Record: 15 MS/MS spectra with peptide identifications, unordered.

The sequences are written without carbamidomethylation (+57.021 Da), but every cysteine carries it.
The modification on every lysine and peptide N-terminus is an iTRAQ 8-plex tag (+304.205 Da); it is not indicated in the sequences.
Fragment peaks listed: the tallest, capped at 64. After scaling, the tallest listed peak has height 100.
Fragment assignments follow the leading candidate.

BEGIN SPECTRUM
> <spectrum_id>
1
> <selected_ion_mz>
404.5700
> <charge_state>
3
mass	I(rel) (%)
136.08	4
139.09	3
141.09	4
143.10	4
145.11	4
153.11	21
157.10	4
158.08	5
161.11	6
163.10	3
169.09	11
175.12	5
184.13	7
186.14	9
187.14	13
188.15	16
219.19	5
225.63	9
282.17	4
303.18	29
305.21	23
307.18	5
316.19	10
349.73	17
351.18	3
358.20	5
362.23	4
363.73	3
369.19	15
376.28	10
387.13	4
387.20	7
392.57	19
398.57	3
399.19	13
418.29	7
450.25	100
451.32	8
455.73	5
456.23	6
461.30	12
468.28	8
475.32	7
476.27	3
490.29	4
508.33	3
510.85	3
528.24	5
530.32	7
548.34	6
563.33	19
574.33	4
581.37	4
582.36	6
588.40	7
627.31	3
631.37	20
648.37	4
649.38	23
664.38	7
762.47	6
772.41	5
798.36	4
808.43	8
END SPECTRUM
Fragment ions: y1 175.12 | y3 303.18 | y4 450.25 | y4 2+ 225.63 | y5 563.33 | y5 2+ 282.17 | y6 664.38 | y8 808.43 | b2 461.30 | b3 548.34 | b4 649.38 | b5 762.47 | b3-H2O 530.32 | b4-H2O 631.37 | precursor-H2O 3+ 398.57
Interpretation: VGSTIFGAR
Chance of being right: 0.99

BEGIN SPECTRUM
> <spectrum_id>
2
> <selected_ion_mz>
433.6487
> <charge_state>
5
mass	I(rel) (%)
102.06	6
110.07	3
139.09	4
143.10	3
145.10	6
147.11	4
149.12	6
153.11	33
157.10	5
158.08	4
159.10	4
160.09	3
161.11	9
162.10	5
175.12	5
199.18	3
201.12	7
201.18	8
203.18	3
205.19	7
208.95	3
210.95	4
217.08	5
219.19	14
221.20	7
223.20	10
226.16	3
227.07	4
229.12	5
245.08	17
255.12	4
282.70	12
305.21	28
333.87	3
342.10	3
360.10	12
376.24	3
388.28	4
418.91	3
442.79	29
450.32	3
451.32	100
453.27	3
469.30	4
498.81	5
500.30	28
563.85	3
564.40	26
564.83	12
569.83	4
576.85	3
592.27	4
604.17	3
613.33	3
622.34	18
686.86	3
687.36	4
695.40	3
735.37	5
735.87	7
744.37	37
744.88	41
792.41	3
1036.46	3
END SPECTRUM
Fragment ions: y1 451.32 | y1 2+ 226.16 | y2 564.40 | y2 2+ 282.70 | b2 2+ 442.79 | b3 2+ 500.30 | b4 2+ 564.83 | b5 2+ 622.34 | b6 2+ 686.86 | b7 2+ 744.37 | b5-H2O 2+ 613.33 | b7-H2O 2+ 735.37 | int DL-CO 201.12 | int DE-CO 217.08 | int DE-H2O 227.07 | int DL 229.12 | int DE 245.08 | int DED 360.10 | imm. E 102.06 | tag ion 305.21 | b6 2+ isotope 687.36 | b7-H2O 2+ isotope 735.87 | b7 2+ isotope 744.88
Interpretation: FKDEDEDLIK
Chance of being right: 0.99

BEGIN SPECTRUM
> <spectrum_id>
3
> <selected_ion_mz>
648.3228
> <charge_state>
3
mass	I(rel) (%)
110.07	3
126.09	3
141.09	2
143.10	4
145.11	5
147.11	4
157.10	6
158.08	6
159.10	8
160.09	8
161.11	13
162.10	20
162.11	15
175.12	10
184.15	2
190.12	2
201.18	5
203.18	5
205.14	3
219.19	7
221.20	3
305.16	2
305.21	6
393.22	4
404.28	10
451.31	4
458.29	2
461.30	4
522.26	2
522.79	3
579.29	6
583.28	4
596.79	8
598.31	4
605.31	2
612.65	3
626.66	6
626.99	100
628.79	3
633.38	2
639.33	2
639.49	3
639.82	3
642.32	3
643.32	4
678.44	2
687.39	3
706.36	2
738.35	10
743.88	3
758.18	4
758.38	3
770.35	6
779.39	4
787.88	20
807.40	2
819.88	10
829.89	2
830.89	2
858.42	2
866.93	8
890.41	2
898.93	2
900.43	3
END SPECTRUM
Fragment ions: y1 175.12 | y3 393.22 | y4 522.26 | y6 770.35 | y10 2+ 628.79 | b1 404.28 | b2 461.30 | b4 687.39 | y2-NH3 305.16 | y7-CH4SO 807.40 | y10-CH4SO 2+ 596.79 | precursor-CH4SO 3+ 626.99 | precursor-H2O 3+ 642.32 | tag ion 305.21
Interpretation: VGPENRDTTM(+15.99)EAFR
Chance of being right: 0.90

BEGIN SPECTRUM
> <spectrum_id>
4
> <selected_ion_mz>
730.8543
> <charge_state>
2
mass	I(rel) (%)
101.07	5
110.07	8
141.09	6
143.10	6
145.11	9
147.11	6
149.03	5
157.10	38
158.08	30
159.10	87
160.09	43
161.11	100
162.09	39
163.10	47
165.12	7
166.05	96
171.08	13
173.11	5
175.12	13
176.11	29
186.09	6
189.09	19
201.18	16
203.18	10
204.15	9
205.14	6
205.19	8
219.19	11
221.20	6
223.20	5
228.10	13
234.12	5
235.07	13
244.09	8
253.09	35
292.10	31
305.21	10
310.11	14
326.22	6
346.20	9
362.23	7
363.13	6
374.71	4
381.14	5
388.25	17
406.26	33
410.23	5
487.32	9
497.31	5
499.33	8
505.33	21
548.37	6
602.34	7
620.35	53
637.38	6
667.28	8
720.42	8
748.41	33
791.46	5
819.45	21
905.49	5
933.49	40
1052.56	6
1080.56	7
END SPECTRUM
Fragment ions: y1 166.05 | y2 253.09 | y3 310.11 | y4 381.14 | b1 406.26 | b2 505.33 | b3 620.35 | b4 748.41 | b5 819.45 | b6 933.49 | b7 1080.56 | y2-CH4SO 189.09 | y2-H2O 235.07 | y3-H2O 292.10 | y4-H2O 363.13 | b2-H2O 487.32 | b3-H2O 602.34 | a4 720.42 | a6 905.49 | a7 1052.56 | imm. Q 101.07 | tag ion 305.21
Interpretation: TVDQANFAGSM(+15.99)
Chance of being right: 0.99

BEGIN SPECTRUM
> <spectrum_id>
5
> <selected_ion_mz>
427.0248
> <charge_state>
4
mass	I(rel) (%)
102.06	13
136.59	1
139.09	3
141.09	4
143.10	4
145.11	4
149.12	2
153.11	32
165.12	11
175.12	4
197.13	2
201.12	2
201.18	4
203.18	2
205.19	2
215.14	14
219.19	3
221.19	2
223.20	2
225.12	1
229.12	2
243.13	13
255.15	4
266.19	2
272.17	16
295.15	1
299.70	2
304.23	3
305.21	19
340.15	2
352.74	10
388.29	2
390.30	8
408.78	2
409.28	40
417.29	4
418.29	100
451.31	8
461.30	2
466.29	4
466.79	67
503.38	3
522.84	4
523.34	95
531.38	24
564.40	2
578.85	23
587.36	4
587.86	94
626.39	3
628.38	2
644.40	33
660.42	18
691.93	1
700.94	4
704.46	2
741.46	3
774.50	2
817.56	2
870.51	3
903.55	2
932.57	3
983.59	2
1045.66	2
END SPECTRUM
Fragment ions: y1 175.12 | y2 272.17 | y2 2+ 136.59 | y3 704.46 | y3 2+ 352.74 | y4 817.56 | y4 2+ 409.28 | y5 932.57 | y5 2+ 466.79 | y6 1045.66 | y6 2+ 523.34 | y7 2+ 587.86 | y8 2+ 644.40 | b1 418.29 | b2 531.38 | b3 660.42 | y2-NH3 255.15 | y7-H2O 2+ 578.85 | b5-H2O 870.51 | a1 390.30 | a2 503.38 | int LE-CO 215.14 | int LE-H2O 225.12 | int LD 229.12 | int LE 243.13 | int LDLK 774.50 | imm. E 102.06 | tag ion 305.21
Interpretation: LLELDLKPR
Chance of being right: 0.99

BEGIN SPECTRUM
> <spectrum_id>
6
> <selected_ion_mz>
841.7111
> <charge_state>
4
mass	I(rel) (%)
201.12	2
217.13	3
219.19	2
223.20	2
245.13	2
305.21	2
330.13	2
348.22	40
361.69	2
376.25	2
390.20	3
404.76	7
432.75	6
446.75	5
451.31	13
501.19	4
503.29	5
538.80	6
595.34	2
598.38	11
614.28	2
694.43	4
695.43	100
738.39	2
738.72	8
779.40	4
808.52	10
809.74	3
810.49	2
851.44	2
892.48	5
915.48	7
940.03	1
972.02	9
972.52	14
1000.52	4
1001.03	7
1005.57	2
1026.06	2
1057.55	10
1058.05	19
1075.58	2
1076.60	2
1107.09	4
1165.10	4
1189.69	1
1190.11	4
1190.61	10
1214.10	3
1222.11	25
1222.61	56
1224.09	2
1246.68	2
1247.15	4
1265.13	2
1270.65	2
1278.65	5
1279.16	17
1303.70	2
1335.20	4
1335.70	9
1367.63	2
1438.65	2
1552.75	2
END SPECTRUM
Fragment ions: y1 451.31 | y2 598.38 | y3 695.43 | y3 2+ 348.22 | y4 808.52 | y4 2+ 404.76 | b1 376.25 | b5 779.40 | b6 892.48 | b7 1005.57 | b8 1076.60 | b9 1189.69 | b13 2+ 851.44 | b14 2+ 915.48 | b15 2+ 972.02 | b16 2+ 1000.52 | b17 2+ 1057.55 | b18 2+ 1107.09 | b20 2+ 1222.11 | b21 2+ 1278.65 | b22 2+ 1335.20 | int PF-CO 217.13 | int PF 245.13 | int VDD 330.13 | b15 2+ isotope 972.52 | b16 2+ isotope 1001.03 | b17 2+ isotope 1058.05 | b20 2+ isotope 1222.61 | b22 2+ isotope 1335.70
Interpretation: AAQM(+15.99)GILALM(+15.99)VHEQLGNVDDILPFK
Chance of being right: 0.99

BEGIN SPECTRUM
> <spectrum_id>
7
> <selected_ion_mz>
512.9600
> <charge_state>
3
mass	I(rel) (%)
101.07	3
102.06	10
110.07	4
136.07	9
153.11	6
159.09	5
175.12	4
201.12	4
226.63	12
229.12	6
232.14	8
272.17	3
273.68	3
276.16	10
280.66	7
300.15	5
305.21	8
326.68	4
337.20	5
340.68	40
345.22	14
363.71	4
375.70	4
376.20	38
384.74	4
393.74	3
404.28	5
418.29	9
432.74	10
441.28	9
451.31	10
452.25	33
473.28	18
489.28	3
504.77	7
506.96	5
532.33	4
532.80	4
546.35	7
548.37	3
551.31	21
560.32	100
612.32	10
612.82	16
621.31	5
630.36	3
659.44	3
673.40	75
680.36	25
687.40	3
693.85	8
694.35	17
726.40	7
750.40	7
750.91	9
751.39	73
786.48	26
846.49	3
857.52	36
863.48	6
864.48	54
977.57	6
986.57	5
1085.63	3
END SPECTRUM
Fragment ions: y1 175.12 | y2 232.14 | y3 345.22 | y4 473.28 | y5 560.32 | y5 2+ 280.66 | y6 673.40 | y6 2+ 337.20 | y7 786.48 | y7 2+ 393.74 | y8 857.52 | y9 986.57 | y10 1085.63 | b1 452.25 | b2 551.31 | b3 680.36 | b4 751.39 | b5 864.48 | b6 977.57 | y7-H2O 2+ 384.74 | b4-CH4SO 687.40 | precursor-H2O 3+ 506.96 | int LS 201.12 | int VE 229.12 | int VEA 300.15 | imm. Q 101.07 | imm. E 102.06 | tag ion 305.21
Interpretation: M(+15.99)VEALLSQIGR
Chance of being right: 0.99

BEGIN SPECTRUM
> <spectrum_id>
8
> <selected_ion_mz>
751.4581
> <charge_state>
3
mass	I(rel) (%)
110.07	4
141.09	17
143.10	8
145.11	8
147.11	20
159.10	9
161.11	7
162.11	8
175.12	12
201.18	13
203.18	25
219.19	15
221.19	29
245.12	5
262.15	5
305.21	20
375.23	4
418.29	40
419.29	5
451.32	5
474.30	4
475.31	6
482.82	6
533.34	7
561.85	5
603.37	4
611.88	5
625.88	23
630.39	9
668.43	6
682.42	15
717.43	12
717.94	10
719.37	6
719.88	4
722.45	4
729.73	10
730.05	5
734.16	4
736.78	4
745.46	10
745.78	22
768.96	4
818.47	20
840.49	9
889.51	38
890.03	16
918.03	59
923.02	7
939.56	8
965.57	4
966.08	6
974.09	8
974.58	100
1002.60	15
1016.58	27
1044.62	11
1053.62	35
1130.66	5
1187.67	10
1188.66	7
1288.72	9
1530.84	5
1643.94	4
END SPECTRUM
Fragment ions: y1 175.12 | y2 262.15 | y3 375.23 | y4 474.30 | y6 630.39 | y7 717.43 | y8 818.47 | y9 889.51 | y10 1002.60 | y11 1130.66 | y12 1187.67 | y13 1288.72 | y16 2+ 918.03 | b1 418.29 | b2 475.31 | b4 2+ 482.82 | b5 2+ 533.34 | b6 2+ 561.85 | b7 2+ 625.88 | b8 2+ 682.42 | b9 2+ 717.94 | b12 2+ 840.49 | b13 2+ 890.03 | b14 2+ 939.56 | y2-NH3 245.12 | precursor-H2O 3+ 745.46 | precursor-NH3 3+ 745.78
Interpretation: IGGKTGQLATSGVVLSR
Chance of being right: 0.99

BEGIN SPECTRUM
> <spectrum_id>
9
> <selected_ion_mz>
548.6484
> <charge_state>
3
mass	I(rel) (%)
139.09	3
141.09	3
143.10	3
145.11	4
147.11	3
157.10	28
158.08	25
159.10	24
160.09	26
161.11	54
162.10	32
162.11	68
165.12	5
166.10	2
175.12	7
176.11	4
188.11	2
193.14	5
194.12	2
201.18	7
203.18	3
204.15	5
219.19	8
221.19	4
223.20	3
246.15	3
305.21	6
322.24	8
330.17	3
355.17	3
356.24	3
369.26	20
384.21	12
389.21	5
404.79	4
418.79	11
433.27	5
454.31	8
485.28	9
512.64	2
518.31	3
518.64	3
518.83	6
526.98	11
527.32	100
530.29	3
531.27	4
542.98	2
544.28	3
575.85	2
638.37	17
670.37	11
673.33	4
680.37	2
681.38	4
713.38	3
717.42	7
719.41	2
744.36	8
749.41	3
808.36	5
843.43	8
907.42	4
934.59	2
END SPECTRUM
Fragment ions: y1 175.12 | y2 246.15 | y8 808.36 | y9 907.42 | b1 2+ 369.26 | b2 2+ 418.79 | b3 2+ 454.31 | b4 2+ 518.83 | b6 2+ 575.85 | y3-NH3 330.17 | y6-CH4SO 544.28 | y7-CH4SO 673.33 | y8-CH4SO 744.36 | y9-CH4SO 843.43 | precursor-CH4SO 3+ 527.32 | precursor-NH3 3+ 542.98 | tag ion 305.21
Interpretation: KVAEGGM(+15.99)TAR
Chance of being right: 0.90

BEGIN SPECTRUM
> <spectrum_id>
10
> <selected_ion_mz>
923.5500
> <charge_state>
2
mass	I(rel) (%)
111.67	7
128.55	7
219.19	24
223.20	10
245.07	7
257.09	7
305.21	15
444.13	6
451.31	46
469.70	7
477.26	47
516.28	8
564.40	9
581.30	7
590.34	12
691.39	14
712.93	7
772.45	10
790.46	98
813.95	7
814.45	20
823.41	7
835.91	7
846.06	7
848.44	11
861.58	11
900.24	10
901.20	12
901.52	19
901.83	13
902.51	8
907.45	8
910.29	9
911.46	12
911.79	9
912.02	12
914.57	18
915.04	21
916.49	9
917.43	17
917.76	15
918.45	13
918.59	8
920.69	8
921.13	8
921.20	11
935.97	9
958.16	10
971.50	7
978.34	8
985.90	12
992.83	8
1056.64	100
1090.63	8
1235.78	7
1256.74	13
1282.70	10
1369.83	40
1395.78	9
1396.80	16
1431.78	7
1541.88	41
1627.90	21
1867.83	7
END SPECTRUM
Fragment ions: y1 451.31 | y2 564.40 | y6 1056.64 | y8 1256.74 | y9 1369.83 | b2 477.26 | b3 590.34 | b4 691.39 | b5 790.46 | b9 1282.70 | b10 1395.78 | b5-H2O 772.45 | precursor-NH3 2+ 915.04 | tag ion 305.21
Interpretation: GDLTVPTFFLK
Chance of being right: 0.99

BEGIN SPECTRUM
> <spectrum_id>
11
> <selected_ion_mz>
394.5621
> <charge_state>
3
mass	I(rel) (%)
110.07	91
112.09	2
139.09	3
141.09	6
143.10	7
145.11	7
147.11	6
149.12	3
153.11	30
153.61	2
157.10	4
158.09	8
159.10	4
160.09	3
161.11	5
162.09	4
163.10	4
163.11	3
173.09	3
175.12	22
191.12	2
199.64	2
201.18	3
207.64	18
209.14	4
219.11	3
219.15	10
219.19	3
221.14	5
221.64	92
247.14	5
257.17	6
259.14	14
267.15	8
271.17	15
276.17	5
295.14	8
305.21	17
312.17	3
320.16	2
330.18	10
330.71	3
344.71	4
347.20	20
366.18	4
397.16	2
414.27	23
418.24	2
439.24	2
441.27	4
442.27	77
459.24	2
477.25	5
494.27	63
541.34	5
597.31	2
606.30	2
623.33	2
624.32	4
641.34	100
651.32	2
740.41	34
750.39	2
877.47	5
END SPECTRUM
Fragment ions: y1 175.12 | y2 276.17 | y3 347.20 | y4 494.27 | y5 641.34 | y6 740.41 | b1 442.27 | b1 2+ 221.64 | b2 541.34 | b2 2+ 271.17 | b3 2+ 344.71 | b4 2+ 418.24 | y1-NH3 158.09 | y2-NH3 259.14 | y3-NH3 330.18 | y4-NH3 477.25 | y5-H2O 623.33 | y5-NH3 624.32 | y5-H2O 2+ 312.17 | a1 414.27 | int AT 173.09 | int FA-CO 191.12 | int FA 219.11 | int VF-CO 219.15 | int VF 247.14 | int FF-CO 267.15 | int FF 295.14 | int FAT 320.16 | int FFA 366.18 | imm. H 110.07 | imm. R-NH3 112.09 | tag ion 305.21
Interpretation: HVFFATR
Chance of being right: 0.99

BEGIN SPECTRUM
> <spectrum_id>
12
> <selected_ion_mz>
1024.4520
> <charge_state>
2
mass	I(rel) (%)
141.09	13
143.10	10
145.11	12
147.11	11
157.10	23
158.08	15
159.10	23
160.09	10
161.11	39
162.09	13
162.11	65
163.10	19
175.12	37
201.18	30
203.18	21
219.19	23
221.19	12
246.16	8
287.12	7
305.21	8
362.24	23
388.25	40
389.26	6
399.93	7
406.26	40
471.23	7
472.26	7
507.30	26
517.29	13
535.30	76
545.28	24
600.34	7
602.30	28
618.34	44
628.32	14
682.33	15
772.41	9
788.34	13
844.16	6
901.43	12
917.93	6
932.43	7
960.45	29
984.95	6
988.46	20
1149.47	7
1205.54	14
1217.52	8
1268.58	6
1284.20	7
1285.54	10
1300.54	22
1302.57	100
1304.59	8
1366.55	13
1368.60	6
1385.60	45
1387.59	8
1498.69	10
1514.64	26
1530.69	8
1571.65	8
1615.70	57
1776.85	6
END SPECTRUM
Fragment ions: y1 175.12 | y2 246.16 | y5 545.28 | y12 1366.55 | b1 406.26 | b2 535.30 | b3 682.33 | y4-NH3 471.23 | y7-CH4SO 788.34 | y8-CH4SO 901.43 | y9-CH4SO 988.46 | y12-CH4SO 1302.57 | b2-H2O 517.29 | b3-CH4SO 618.34 | b5-CH4SO 772.41 | b6-CH4SO 932.43 | a2 507.30
Interpretation: TEM(+15.99)PGCSLCM(+15.99)GNQAR
Chance of being right: 0.90

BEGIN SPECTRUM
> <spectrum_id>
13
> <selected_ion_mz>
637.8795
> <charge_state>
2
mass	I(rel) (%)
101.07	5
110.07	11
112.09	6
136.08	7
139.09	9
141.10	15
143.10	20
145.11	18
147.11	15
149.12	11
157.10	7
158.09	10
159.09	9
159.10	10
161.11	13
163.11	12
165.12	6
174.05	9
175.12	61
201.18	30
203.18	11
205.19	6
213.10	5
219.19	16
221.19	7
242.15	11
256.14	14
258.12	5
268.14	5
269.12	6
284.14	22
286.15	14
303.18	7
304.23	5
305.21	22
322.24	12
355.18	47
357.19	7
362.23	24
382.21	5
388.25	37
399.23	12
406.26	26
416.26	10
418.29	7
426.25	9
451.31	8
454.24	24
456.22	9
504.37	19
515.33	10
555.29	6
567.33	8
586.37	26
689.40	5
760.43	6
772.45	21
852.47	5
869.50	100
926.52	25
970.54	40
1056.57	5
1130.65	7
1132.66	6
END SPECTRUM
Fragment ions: y1 175.12 | y2 303.18 | y3 416.26 | y4 515.33 | y5 586.37 | y6 772.45 | y7 869.50 | b1 406.26 | b3 689.40 | b4 760.43 | y1-NH3 158.09 | y2-NH3 286.15 | y3-NH3 399.23 | y7-NH3 852.47 | int PWA 355.18 | int WAV 357.19 | int PWAV 454.24 | int PWAVL 567.33 | imm. Q 101.07 | imm. R-NH3 112.09 | imm. W 159.09
Interpretation: TPWAVLQR
Chance of being right: 0.99

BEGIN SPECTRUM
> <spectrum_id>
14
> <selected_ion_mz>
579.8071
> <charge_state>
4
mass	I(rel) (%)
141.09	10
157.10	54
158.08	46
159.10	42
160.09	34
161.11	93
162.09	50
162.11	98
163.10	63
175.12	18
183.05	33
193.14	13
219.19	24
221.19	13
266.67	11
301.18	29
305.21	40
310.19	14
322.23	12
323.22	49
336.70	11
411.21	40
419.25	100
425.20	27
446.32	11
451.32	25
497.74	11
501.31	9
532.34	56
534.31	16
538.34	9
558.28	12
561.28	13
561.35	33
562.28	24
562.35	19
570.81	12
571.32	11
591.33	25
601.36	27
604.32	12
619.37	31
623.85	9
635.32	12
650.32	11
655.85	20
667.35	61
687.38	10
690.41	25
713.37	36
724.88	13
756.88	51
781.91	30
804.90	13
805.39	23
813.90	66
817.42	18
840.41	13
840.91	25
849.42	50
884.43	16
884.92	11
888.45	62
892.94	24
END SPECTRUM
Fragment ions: y1 175.12 | y5 635.32 | y6 2+ 534.31 | y7 2+ 591.33 | y8 2+ 655.85 | y9 2+ 713.37 | y10 2+ 756.88 | y11 2+ 813.90 | y12 2+ 849.42 | y13 2+ 892.94 | b1 419.25 | b2 532.34 | b3 619.37 | b4 690.41 | y5-CH4SO 571.32 | y8-CH4SO 2+ 623.85 | y10-CH4SO 2+ 724.88 | y11-CH4SO 2+ 781.91 | y11-H2O 2+ 804.90 | y11-NH3 2+ 805.39 | y12-CH4SO 2+ 817.42 | y12-H2O 2+ 840.41 | y12-NH3 2+ 840.91 | y13-NH3 2+ 884.43 | b3-H2O 601.36 | tag ion 305.21
Interpretation: NLSANSDENKM(+15.99)ELAR
Chance of being right: 0.99

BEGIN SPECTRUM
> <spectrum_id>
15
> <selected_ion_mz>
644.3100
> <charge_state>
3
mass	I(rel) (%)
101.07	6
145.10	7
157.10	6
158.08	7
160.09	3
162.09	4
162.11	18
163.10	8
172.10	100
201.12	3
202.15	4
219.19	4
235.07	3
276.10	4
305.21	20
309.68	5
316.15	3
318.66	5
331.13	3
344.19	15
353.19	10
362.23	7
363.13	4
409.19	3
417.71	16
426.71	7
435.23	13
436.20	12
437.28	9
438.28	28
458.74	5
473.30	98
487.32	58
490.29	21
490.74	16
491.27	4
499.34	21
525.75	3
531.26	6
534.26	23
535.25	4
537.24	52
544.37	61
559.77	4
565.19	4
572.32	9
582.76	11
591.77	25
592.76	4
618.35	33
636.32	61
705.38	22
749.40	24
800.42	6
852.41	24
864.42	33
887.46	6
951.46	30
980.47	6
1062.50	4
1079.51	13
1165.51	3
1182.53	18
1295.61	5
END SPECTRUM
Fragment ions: y3 436.20 | y4 537.24 | y5 636.32 | y5 2+ 318.66 | y6 749.40 | y7 864.42 | y8 951.46 | y9 1079.51 | b1 362.23 | b2 490.29 | b3 618.35 | b4 705.38 | b5 852.41 | b6 980.47 | b8 1182.53 | b9 1295.61 | y5-CH4SO 572.32 | y7-CH4SO 800.42 | y8-CH4SO 887.46 | y9-NH3 1062.50 | y9-H2O 2+ 531.26 | b8-NH3 1165.51 | int SDI 316.15 | int QSD 331.13 | int QSM(+15.99) 363.13 | imm. Q 101.07
Interpretation: GQQSM(+15.99)QSDIVTNM(+15.99)R
Chance of being right: 0.99

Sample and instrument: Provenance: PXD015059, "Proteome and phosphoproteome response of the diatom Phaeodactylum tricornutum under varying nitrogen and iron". Taxonomy: Phaeodactylum tricornutum. The peptides result from digestion with trypsin. The spectra were recorded on LTQ Orbitrap Velos.